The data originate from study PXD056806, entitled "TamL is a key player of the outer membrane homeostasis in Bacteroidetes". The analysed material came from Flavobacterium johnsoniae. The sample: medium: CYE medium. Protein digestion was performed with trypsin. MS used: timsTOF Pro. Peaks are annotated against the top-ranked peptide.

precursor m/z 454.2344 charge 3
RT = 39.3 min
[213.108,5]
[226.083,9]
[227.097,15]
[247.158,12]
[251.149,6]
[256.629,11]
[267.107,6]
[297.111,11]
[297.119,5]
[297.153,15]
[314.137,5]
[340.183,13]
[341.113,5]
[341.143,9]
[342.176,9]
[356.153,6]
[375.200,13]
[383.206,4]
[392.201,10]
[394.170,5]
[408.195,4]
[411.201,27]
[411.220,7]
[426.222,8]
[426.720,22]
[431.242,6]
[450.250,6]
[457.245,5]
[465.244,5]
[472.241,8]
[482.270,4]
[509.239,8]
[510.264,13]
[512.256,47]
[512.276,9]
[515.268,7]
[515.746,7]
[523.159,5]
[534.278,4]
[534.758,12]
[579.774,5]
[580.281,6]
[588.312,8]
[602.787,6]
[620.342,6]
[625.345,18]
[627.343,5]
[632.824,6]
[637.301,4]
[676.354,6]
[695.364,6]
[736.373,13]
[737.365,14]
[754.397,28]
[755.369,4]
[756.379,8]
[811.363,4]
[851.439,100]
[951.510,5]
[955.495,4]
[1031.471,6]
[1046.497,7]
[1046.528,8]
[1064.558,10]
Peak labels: [(375.200, "y3 +EAR"), (512.256, "y4 +H"), (256.629, "y4²⁺"), (625.345, "y5 +I"), (754.397, "y6 +E"), (851.439, "y7 +P"), (426.222, "y7²⁺"), (1064.558, "y9 +NV"), (297.153, "b3 +PAQ"), (411.201, "b4 +N"), (510.264, "b5 +V"), (736.373, "b7 +PE"), (737.365, "y6-NH3"), (1046.528, "y9-H2O"), (394.170, "b4-NH3"), (383.206, "a4"), (482.270, "a5"), (251.149, "int. IH"), (342.176, "int. QNV"), (509.239, "int. EIHE")]
What it could be:
1. PAQNVPEIHEAR [confident, 99%]
PTMs: none | Monoisotopic mass: 1359.6895 Da | Error: -6.0 ppm | Matched intensity: 53% | Backbone bonds with an ion: 7 of 11 | Neutral mass: 1359.681 Da | Cleavage: one end was not made by the enzyme | Residues the ladder does not order: P1-Q3, E10-R12